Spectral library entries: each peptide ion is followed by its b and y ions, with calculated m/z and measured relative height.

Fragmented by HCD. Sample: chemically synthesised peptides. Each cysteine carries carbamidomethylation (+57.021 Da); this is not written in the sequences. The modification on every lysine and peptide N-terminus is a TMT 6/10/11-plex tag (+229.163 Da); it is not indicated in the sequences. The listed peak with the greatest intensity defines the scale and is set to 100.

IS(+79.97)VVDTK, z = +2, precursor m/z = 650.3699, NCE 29
343.2543	44	b1
376.2757	19	y1
477.3234	100	y2
510.2526	16	b2
609.3210	7	b3
691.4188	31	y4
708.3895	10	b4
790.4872	26	y5
823.4164	15	b5
957.4855	4	y6

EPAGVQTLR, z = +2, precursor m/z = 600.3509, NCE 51
175.1190	83	y1
288.2030	14	y2
359.2128	87	b1
389.2507	7	y3
456.2656	17	b2
517.3093	4	y4
527.3027	26	b3
584.3242	100	b4
616.3777	2	y5
673.3992	5	y6
683.3926	20	b5
744.4363	6	y7
811.4511	5	b6
841.4890	20	y8

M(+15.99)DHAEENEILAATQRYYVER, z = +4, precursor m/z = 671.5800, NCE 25
175.1190	15	y1
315.1494	46	b3(2+)
350.6679	46	b4(2+)
415.1892	54	b5(2+)
479.7105	46	b6(2+)
536.7320	23	b7(2+)
593.3042	15	y9(2+)
601.2533	92	b8(2+)
628.8228	46	y10(2+)
657.7953	31	b9(2+)
685.3647	100	y11(2+)
714.3373	15	b10(2+)
731.3625	8	y18(3+)
741.9068	77	y12(2+)
806.4281	38	y13(2+)
863.4496	62	y14(2+)
927.9709	54	y15(2+)
992.4922	54	y16(2+)
1028.0107	23	y17(2+)

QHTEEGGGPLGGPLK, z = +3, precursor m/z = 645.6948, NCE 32
248.1475	1	b2(2+)
293.7099	17	y3(2+)
298.6713	3	b3(2+)
322.2206	3	y4(2+)
358.2288	4	b1
363.1926	7	b4(2+)
376.2757	26	y1
427.7139	8	b5(2+)
455.7998	15	y7(2+)
456.2246	6	b6(2+)
484.3105	3	y8(2+)
484.7354	16	b7(2+)
489.3598	11	y2
495.2877	8	b2
513.2461	100	b8(2+)
561.7725	41	b9(2+)
586.4125	43	y3
596.3354	5	b3
618.3145	11	b10(2+)
643.4340	41	y4
646.8253	8	b11(2+)
675.3360	5	b12(2+)
700.4555	79	y5
725.3780	8	b4
813.5396	11	y6
854.4205	6	b5
910.5923	6	y7
911.4420	4	b6
967.6138	1	y8
968.4635	8	b7
1025.4850	34	b8
1081.6567	2	y10
1235.6218	2	b10
1292.6432	2	b11
1349.6647	3	b12

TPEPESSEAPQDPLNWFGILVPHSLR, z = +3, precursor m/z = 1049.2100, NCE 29
175.1190	7	y1
288.2030	2	y2
305.1770	2	y5(2+)
331.2179	10	b1
375.2350	4	y3
512.2939	3	y4
557.3132	21	b3
609.3467	100	y5
654.3660	2	b4
662.8799	2	y11(2+)
708.4152	23	y6
719.9013	2	y12(2+)
783.4086	11	b5
821.4992	32	y7
824.9697	9	y14(2+)
870.4406	8	b6
882.4832	1	y15(2+)
934.5833	7	y8
957.4727	6	b7
991.6047	53	y9
995.0389	9	y17(2+)
1086.5153	32	b8
1138.6731	40	y10
1157.5524	93	b9
1295.1584	2	y23(2+)
1324.7524	20	y11
1382.6637	14	b11
1438.7954	16	y12
1497.6907	43	b12
1551.8794	3	y13
1648.9323	14	y14
1707.8275	4	b14
1763.9591	2	y15
1821.8704	4	b15
1989.0704	2	y17

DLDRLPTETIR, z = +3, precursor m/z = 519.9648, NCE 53
175.1190	100	y1
288.2030	13	y2
345.1971	96	b1
358.7005	2	y6(2+)
365.2083	35	b4(2+)
389.2507	22	y3
421.7503	6	b5(2+)
458.2812	29	b2
493.2931	3	y8(2+)
518.2933	9	y4
520.8005	2	b7(2+)
573.3082	60	b3
585.3218	4	b8(2+)
619.3409	15	y5
716.3937	21	y6
829.4778	4	y7

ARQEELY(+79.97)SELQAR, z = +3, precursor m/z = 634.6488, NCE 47
175.1190	100	y1
229.1579	30	b2(2+)
246.1561	28	y2
293.1871	9	b3(2+)
301.2073	21	b1
357.7084	31	b4(2+)
374.2146	20	y3
422.2297	53	b5(2+)
457.3084	22	b2
478.7718	29	b6(2+)
487.2987	37	y4
585.3670	2	b3
600.2866	12	b7(2+)
616.3413	12	y5
643.8026	7	b8(2+)
703.3734	25	y6
708.3239	5	b9(2+)
714.4096	5	b4
843.4522	9	b5
946.4030	6	y7
956.5363	4	b6
1059.4871	2	y8

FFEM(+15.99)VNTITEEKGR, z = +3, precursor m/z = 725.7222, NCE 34
175.1190	82	y1
232.1404	18	y2
295.2028	82	y3(2+)
359.7241	73	y4(2+)
377.2386	100	b1
424.2454	18	y5(2+)
474.7692	36	y6(2+)
524.3070	45	b2
531.3113	36	y7(2+)
581.8351	27	y8(2+)
589.3983	18	y3
638.8566	36	y9(2+)
653.3496	82	b3
688.3907	55	y10(2+)
718.4409	18	y4
761.9084	18	y11(2+)
800.3850	36	b4
826.4297	9	y12(2+)
847.4835	18	y5
899.4534	27	b5
899.9640	18	y13(2+)
948.5312	64	y6
1001.0238	18	b13(2+)
1061.6152	9	y7
1114.5441	9	b7
1162.6630	9	y8
1276.7058	9	y9